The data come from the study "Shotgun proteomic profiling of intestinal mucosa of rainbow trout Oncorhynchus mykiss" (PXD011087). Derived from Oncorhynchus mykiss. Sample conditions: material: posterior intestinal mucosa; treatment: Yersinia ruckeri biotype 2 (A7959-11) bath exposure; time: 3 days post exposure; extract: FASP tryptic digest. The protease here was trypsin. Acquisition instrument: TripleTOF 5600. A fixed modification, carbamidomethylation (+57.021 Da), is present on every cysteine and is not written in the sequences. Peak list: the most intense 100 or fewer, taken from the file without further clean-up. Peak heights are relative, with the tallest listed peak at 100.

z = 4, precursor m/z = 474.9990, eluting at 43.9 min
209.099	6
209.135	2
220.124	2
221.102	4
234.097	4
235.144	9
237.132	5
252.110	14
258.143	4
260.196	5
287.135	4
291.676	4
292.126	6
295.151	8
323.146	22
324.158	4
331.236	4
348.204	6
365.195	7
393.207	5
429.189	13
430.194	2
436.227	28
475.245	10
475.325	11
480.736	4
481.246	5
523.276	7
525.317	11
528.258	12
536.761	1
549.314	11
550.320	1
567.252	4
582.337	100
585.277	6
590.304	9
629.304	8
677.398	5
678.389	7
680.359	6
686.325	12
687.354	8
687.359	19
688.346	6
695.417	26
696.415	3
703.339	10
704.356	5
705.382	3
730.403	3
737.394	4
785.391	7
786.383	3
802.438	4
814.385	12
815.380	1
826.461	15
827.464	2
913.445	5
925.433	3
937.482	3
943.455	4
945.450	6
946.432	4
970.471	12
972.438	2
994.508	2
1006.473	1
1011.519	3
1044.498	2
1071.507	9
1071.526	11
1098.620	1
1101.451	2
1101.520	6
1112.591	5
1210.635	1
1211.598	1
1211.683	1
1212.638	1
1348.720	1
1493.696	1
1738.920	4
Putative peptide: TGVYQHVTGQMLGGHAIK [99%]
Modifications: none
Error: -0.4 ppm
Cleavages seen: 12 of 17
Precursor neutral mass: 1895.967 Da
Order not fixed by the main ion series: T1-G2, Y4-Q5, T8-G9, G14-H15, I17-K18
Fragment assignments:
252.110	int GGH
258.143	b3
260.196	y2
287.135	int TGQ
291.676	y6++
323.146	int GGHA
331.236	y3
365.195	int QHV
393.207	b7++
429.189	int YQH
430.194	int YQH isotope
525.317	y5
528.258	int VYQH
582.337	y6
678.389	y7-NH3
686.325	b6
695.417	y7
696.415	y7 isotope
785.391	b7
826.461	y8
827.464	y8 isotope
937.482	y9-NH3
943.455	b9
994.508	y10-NH3
1071.526	b10
1112.591	y11
1211.683	y12
1348.720	y13
1738.920	y16